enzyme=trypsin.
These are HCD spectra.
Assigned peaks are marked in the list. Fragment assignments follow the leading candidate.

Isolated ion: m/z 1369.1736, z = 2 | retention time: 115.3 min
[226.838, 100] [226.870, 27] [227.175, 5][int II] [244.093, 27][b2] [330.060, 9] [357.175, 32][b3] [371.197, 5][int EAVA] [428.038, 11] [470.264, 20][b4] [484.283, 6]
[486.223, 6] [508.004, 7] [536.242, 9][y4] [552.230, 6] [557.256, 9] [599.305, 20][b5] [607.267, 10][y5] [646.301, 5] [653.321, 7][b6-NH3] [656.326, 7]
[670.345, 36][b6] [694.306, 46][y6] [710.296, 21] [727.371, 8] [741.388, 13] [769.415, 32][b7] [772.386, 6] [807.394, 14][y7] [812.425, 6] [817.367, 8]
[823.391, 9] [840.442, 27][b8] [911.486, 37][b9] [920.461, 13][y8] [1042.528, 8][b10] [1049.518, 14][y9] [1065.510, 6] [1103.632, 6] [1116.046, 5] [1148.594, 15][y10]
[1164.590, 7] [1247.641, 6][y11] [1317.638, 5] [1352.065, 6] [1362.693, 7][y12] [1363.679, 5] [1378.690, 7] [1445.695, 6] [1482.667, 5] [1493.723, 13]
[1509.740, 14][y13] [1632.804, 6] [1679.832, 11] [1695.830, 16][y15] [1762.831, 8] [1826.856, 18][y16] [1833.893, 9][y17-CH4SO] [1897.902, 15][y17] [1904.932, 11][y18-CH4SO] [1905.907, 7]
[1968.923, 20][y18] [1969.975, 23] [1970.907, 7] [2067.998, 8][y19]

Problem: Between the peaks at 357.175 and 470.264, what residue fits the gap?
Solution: Observed difference: 113.089. Matching residue: leucine or isoleucine (L/I). Residue mass: 113.084.

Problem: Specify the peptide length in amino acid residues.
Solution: The peptide has 25 residues.

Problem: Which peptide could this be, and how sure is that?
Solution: DQIIEAVAAMSVM[+15.9949]DVVELISAMEEK (prob. 0.95)